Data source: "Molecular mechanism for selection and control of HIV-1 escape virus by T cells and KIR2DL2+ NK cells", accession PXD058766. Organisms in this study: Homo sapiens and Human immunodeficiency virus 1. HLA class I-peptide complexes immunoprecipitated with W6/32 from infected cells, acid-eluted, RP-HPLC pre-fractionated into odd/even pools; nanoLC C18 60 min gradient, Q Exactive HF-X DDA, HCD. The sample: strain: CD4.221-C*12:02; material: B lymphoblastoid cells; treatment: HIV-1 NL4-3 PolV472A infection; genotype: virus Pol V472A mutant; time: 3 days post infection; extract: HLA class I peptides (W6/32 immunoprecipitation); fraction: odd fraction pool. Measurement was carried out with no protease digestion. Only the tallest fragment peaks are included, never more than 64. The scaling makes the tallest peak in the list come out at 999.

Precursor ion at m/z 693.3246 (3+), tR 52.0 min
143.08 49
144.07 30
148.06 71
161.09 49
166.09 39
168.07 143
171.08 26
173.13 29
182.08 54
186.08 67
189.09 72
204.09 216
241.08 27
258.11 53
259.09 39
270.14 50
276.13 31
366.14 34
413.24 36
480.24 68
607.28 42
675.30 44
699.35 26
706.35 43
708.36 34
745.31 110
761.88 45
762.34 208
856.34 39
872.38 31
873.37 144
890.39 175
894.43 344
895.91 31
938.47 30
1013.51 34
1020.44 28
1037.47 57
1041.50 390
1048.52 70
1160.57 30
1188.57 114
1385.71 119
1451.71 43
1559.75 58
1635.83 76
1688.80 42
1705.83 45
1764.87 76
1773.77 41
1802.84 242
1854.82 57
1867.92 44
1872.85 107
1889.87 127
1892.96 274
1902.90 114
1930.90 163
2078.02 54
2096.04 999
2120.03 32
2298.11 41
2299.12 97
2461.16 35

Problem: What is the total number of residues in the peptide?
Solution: Number of residues: 17.

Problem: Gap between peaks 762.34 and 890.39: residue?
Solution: The interval measures 128.05 and matches glutamine (Q), residue mass 128.06.

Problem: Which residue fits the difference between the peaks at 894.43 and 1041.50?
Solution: That is a gap of 147.07, so it matches phenylalanine (F) (residue mass 147.07).

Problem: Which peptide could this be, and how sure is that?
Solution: STVFRSTDFFQSRENQE, probability 99%

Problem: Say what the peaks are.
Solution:
148.06: y1
161.09: a2
171.08: b2-H2O
189.09: b2
258.11: y2-H2O
259.09: y2-NH3
270.14: b3-H2O
276.13: internal FQ
675.30: y5
745.31: y6-NH3
762.34: y6
872.38: y7-H2O
873.37: y7-NH3
890.39: y7
894.43: b8
895.91: y14^2
1013.51: a9
1020.44: y8-NH3
1037.47: y8
1041.50: b9
1160.57: a10
1188.57: b10
1559.75: b13
1688.80: b14
1773.77: y14-NH3
1802.84: b15
1872.85: y15-NH3
1889.87: y15
1902.90: a16
1930.90: b16

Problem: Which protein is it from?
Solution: Sortilin-related receptor (SORL1, Q92673, Homo sapiens), residues 275 to 291.

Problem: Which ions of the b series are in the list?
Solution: b2, b8, b9, b10, b13, b14, b15 and b16.